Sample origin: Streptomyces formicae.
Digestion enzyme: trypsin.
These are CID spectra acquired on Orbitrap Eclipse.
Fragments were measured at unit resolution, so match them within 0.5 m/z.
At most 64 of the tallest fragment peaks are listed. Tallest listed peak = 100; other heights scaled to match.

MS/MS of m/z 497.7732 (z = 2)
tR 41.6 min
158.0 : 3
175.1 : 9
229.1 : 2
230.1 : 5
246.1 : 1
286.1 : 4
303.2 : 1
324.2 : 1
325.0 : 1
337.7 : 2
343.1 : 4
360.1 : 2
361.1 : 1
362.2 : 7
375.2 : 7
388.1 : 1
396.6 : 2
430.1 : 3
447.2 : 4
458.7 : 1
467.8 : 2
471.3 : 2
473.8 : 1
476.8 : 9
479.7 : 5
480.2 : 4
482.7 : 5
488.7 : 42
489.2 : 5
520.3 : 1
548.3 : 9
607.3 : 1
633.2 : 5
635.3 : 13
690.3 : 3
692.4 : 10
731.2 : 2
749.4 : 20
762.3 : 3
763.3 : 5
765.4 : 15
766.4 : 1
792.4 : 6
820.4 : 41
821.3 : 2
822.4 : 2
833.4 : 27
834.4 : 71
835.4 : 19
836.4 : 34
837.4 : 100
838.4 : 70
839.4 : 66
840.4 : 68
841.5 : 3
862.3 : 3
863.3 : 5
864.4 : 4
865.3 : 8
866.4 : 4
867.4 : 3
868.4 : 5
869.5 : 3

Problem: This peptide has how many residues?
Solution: 7 amino acid residues.

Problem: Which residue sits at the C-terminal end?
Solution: Arginine, R.

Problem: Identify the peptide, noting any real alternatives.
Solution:
  [+304.2071]-GWSGGAR | 99%

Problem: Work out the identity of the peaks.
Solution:
parent-H2O++: 488.7
b6+: 820.4
b5+: 749.4
b3+: 635.3
b4+: 692.4
y1+: 175.1
b2+: 548.3
b1+: 362.2
a6+: 792.4
y6+: 633.2
y5+: 447.2
y4-NH3+: 343.1
y3-NH3+: 286.1
y5-NH3+: 430.1
y1-NH3+: 158.0
y2-NH3+: 229.1
b6+ iso1: 821.3
y4+: 360.1
y2+: 246.1
y3+: 303.2

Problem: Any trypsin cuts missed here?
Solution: None present.

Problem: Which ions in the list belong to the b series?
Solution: b1, b2, b3, b4, b5 and b6.

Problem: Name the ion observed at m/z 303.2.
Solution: m/z 303.2, ion y3+, the last 3 residues (GAR), charge 1+.

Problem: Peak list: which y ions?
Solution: y1, y2, y3, y4, y5 and y6.